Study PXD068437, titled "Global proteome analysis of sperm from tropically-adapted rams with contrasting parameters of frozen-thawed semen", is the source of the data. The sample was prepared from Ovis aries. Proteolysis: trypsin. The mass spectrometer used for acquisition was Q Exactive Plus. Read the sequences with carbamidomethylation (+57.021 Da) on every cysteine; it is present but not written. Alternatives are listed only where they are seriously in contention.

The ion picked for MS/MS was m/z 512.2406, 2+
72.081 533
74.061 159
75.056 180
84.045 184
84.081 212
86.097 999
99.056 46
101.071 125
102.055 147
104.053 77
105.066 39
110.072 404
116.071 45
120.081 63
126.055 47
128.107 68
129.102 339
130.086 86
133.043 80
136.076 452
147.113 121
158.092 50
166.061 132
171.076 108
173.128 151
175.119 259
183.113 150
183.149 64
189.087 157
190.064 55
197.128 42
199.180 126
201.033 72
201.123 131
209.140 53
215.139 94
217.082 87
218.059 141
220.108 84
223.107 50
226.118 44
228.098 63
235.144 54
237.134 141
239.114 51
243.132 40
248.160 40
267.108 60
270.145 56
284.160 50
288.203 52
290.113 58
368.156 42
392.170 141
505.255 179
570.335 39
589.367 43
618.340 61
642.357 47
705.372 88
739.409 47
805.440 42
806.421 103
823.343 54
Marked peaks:
| m/z | ion |
|---|---|
| 74.061 | imm. T |
| 86.097 | imm. L/I |
| 133.043 | imm. C(cam) |
| 158.092 | y1-17 |
| 175.119 | y1 |
| 190.064 | a2 |
| 218.059 | b2 |
| 392.170 | y3 |
| 505.255 | y4 |
| 618.340 | y5 |
| 705.372 | y6 |
| 806.421 | y7 |
Possible sequences:
#1 GCTSIIGCR	99%
Modified residues: only the fixed ones; Elemental formula: C39H70N14O14S2; Monoisotopic mass: 1022.4637 Da; Cleavages seen: 6 of 8; Protein's organism: Ovis aries; Measured neutral mass: 1022.467 Da; Order not fixed by the main ion series: G1-C2, G7-C8